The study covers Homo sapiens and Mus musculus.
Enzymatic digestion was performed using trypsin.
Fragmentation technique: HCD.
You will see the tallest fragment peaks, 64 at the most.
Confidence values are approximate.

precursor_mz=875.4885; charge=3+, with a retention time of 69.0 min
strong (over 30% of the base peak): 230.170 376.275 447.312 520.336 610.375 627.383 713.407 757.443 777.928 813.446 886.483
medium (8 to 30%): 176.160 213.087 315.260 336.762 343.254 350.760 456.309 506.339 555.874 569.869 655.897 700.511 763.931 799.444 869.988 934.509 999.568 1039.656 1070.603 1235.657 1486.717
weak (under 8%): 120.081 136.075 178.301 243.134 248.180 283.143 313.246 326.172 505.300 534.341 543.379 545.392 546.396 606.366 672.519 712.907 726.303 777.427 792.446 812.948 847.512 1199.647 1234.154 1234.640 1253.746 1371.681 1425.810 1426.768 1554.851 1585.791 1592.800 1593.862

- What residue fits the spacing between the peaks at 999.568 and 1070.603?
  The gap comes to 71.035. The residue that fits is alanine (A), residue mass 71.037.

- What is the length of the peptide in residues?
  Peptide length = 18 residues.

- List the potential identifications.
  [TMT6plex]-LK[TMT6plex]PGGQVDGDEALEFYAK[TMT6plex]
Confidence: high
Other candidates: none close

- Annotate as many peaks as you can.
  imm(F) 120.08
imm(Y) 136.08
intact tag 230.17
internal LE 243.13
a1 315.26
b1 343.25
b2(2+) 350.76
y1 376.28
y2 447.31
b5(2+) 456.31
b6(2+) 520.34
b7(2+) 569.87
y3 610.38
b8(2+) 627.38
b9(2+) 655.90
a2 672.52
b2 700.51
b10(2+) 713.41
y4 757.44
b11(2+) 777.93
b12(2+) 813.45
b13(2+) 869.99
y5 886.48
b14(2+) 934.51
y6 999.57
b6 1039.66
y7 1070.60
y8 1199.65
b10 1425.81
y11 1486.72
b11 1554.85
y12 1585.79